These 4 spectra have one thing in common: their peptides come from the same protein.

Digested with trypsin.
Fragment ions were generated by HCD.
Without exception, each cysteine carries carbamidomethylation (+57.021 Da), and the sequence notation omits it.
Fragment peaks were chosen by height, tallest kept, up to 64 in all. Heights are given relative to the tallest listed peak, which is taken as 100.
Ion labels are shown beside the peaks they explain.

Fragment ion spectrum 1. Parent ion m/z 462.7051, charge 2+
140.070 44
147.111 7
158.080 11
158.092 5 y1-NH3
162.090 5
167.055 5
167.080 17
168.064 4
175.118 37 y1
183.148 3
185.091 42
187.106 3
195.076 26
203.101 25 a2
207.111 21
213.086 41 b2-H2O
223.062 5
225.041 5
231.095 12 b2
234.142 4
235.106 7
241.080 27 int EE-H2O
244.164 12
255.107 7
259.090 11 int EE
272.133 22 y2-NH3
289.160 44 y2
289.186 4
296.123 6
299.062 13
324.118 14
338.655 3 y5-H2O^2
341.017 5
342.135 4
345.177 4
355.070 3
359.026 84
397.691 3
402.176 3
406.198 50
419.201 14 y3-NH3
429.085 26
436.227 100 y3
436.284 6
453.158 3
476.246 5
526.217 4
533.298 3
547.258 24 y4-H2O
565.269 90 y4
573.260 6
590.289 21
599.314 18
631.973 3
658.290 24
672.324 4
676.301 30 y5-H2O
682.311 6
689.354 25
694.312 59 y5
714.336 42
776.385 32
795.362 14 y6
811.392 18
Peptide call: ETEEFNR, probability 99%
Apparently also in the isolation window: FSVNNQSK/2 at m/z 462.23, with 147.111 y1 | 234.142 y2 | 235.106 b2 | 476.246 y4 | 590.289 y5 | 689.354 y6 | 776.385 y7

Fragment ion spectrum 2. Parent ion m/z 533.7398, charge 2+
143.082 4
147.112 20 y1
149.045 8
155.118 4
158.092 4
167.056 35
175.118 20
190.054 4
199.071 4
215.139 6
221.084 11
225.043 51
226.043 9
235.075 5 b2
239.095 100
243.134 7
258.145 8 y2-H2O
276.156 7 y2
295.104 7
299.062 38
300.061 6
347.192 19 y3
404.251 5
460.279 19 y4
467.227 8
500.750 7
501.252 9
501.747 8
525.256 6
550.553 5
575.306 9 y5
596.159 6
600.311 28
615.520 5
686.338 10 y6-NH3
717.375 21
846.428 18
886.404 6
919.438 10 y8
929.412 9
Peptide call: M(ox)SEQDLAEK, probability 99%

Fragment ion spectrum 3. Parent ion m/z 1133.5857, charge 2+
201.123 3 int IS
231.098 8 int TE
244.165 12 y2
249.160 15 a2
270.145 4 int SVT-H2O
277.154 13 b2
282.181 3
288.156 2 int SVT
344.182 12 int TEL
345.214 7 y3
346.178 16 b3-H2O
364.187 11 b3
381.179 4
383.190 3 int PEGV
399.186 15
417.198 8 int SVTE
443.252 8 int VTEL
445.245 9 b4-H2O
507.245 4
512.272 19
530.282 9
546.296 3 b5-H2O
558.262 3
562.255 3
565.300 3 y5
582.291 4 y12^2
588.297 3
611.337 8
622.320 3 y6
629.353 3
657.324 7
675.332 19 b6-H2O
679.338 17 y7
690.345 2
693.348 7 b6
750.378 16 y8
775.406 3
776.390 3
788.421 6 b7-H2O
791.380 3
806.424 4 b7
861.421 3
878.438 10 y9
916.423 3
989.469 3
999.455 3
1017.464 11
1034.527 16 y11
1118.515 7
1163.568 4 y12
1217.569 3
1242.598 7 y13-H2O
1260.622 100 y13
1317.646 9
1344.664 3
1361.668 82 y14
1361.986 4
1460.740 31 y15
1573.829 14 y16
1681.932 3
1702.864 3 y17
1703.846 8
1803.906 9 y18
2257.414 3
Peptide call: YISVTELVTPEGVQAGGGYTPK, probability 99%

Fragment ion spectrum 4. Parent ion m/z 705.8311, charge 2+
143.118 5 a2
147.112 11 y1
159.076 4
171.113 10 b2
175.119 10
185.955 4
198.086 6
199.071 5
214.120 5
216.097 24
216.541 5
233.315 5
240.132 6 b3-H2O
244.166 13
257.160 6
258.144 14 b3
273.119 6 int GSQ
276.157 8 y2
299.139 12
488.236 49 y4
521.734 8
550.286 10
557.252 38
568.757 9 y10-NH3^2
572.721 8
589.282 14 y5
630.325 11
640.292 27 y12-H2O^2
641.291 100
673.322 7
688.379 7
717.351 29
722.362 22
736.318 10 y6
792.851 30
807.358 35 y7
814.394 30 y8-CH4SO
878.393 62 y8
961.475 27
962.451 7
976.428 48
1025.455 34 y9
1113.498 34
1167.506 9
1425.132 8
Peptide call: LGSQFAAM(ox)TPDEK, probability 99%

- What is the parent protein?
  DNA 3'-5' helicase (B9G79_03685, A0A1Z3N5H0, Bdellovibrio bacteriovorus).

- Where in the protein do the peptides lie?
  LGSQFAAMTPDEK (429-441), ETEEFNR (755-761), MSEQDLAEK (819-827), YISVTELVTPEGVQAGGGYTPK (843-864).

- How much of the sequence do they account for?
  The protein has 1031 residues and they cover 51 of them (5%).